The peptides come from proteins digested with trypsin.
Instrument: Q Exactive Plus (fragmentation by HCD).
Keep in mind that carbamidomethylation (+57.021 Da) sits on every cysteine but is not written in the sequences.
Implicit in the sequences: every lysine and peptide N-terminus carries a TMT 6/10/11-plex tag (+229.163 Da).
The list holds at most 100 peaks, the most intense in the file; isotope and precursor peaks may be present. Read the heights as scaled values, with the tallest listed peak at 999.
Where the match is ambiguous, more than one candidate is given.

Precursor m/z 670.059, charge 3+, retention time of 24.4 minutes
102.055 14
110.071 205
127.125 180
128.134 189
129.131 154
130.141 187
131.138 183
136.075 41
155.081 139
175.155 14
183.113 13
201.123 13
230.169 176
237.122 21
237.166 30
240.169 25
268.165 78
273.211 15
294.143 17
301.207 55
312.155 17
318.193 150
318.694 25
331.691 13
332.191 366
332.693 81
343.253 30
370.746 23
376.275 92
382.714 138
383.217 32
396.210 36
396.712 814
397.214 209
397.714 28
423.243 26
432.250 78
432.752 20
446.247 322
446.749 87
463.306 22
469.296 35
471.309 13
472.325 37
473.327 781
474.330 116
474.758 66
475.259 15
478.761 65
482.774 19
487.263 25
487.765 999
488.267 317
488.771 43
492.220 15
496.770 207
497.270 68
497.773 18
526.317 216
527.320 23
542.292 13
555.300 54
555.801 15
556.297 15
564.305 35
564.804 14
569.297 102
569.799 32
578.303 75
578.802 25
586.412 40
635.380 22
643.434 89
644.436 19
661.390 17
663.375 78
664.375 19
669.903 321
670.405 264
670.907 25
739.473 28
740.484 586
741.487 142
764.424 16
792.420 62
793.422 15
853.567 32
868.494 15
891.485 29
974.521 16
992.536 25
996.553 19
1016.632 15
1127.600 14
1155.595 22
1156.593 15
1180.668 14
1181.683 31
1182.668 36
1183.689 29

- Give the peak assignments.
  [(376.28, "y1 +K"), (473.33, "y2 +P"), (237.17, "y2^2+"), (586.41, "y3 +L"), (643.43, "y4 +G"), (740.48, "y5 +P"), (370.75, "y5^2+"), (853.57, "y6 +L"), (1016.63, "y7 +Y"), (301.21, "b1 +A"), (469.30, "b3 +PA"), (526.32, "b4 +G"), (663.38, "b5 +H"), (332.19, "b5^2+"), (792.42, "b6 +E"), (396.71, "b6^2+"), (891.49, "b7 +V"), (446.25, "b7^2+"), (992.54, "b8 +T"), (496.77, "b8^2+"), (1155.60, "b9 +Y"), (578.30, "b9^2+"), (974.52, "b8-H2O"), (487.77, "b8-H2O^2+"), (569.30, "b9-H2O^2+"), (273.21, "a1"), (635.38, "a5"), (764.42, "a6"), (1127.60, "a9"), (155.08, "internal PG"), (183.11, "internal VT-H2O"), (201.12, "internal VT"), (268.17, "internal LPG"), (492.22, "internal PAGHE"), (102.06, "E immonium"), (110.07, "H immonium"), (136.08, "Y immonium"), (230.17, "tag ion"), (127.13, "reporter"), (128.13, "reporter"), (129.13, "reporter"), (130.14, "reporter"), (131.14, "reporter"), (332.69, "b5^2+ 13C"), (397.21, "b6^2+ 13C"), (397.71, "b6^2+ 13C2"), (446.75, "b7^2+ 13C"), (474.33, "y2 13C"), (488.27, "b8-H2O^2+ 13C"), (488.77, "b8-H2O^2+ 13C2"), (497.27, "b8^2+ 13C"), (497.77, "b8^2+ 13C2"), (527.32, "b4 13C"), (569.80, "b9-H2O^2+ 13C"), (578.80, "b9^2+ 13C"), (644.44, "y4 13C"), (664.38, "b5 13C"), (741.49, "y5 13C"), (793.42, "b6 13C"), (1156.59, "b9 13C")]

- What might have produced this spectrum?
  APAGHEVTYLPGLPK [99%]

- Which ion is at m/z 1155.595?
  Peak at m/z 1155.595, assigned b9: the first 9 residues (APAGHEVTY), charge 1+.

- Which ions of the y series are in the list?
  y1, y2, y3, y4, y5, y6 and y7.

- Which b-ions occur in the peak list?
  b1, b3, b4, b5, b6, b7, b8 and b9.

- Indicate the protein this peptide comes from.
  Lysosomal protective protein (CTSA, A0A8V0YMN1), residues 675 to 689; the same sequence is also encoded elsewhere (other genes: 1).